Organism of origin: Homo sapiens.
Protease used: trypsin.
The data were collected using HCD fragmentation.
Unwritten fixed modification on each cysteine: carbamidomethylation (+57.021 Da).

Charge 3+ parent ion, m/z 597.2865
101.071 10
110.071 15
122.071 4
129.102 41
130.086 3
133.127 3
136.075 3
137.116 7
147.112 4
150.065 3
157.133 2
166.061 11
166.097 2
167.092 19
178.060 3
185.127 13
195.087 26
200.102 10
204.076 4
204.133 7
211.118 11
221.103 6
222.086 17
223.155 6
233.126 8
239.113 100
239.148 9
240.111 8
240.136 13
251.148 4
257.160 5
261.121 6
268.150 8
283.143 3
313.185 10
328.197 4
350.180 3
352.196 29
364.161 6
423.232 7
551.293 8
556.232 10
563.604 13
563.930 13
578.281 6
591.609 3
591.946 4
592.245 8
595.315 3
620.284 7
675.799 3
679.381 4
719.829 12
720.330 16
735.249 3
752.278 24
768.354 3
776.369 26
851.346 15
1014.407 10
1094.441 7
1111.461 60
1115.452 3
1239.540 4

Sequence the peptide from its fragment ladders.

The precursor at m/z 597.2865 with charge 3+ has a neutral mass of 1788.838 Da.

The y series goes from the C-terminus, and its starting value is water plus a proton (19.018):
y1 147.112: +128.094 = K
y2 204.133: +57.021 = G
y3 364.161: +160.028 = C(+57.02)
y5 592.245: +228.084 = possibly M + P, or N + N (order not shown)
y6 752.278: +160.033 = C(+57.02)
y7 851.346: +99.068 = V
y8 1014.407: +163.061 = Y
y9 1111.461: +97.054 = P
The whole peptide (MH+) lies 678.38 above the last y ion, matching a stretch of undetermined residues

Start at 1.007 (a proton) and follow the b series from the N-terminus:
b2 239.113: +238.106 = possibly H + T (order not shown)
b3 352.196: +113.083 = L/I
b4 423.232: +71.036 = A
b5 551.293: +128.061 = Q
b6 679.381: +128.088 = K

Partial sequence: [gap 238.106]LAQKPYVC[gap 228.084]CGK. Leu and Ile weigh the same, so both are written L.

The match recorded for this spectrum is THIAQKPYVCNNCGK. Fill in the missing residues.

Gap 238.106 -> TH (238.107)
Gap 228.084 -> NN (228.086)
Calculated mass 1788.840 Da; observed 1788.838 Da.

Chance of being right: 0.99
Interpreted peaks: 101.071: imm Q; 110.071: imm H; 129.102: y1-H2O; 130.086: y1-NH3; 136.075: imm Y; 147.112: y1; 157.133: internal-IA-CO; 185.127: internal-IA; 200.102: internal-AQ; 204.133: y2; 211.118: a2; 221.103: b2-H2O; 223.155: internal-HI-CO; 233.126: internal-PY-CO; 239.113: b2; 251.148: internal-HI; 257.160: internal-QK; 261.121: internal-PY; 313.185: internal-IAQ; 328.197: internal-AQK; 352.196: b3; 364.161: y3; 423.232: b4; 551.293: b5; 556.232: y9 2+; 563.604: y14 3+; 591.609: precursor-NH3 3+; 591.946: precursor-NH3 3+ iso1; 592.245: y5; 620.284: y10 2+; 675.799: y11-NH3 2+; 679.381: b6; 719.829: y12 2+; 720.330: y12 2+ iso1; 735.249: y6-NH3; 752.278: y6; 776.369: y13 2+; 851.346: y7; 1014.407: y8; 1094.441: y9-NH3; 1111.461: y9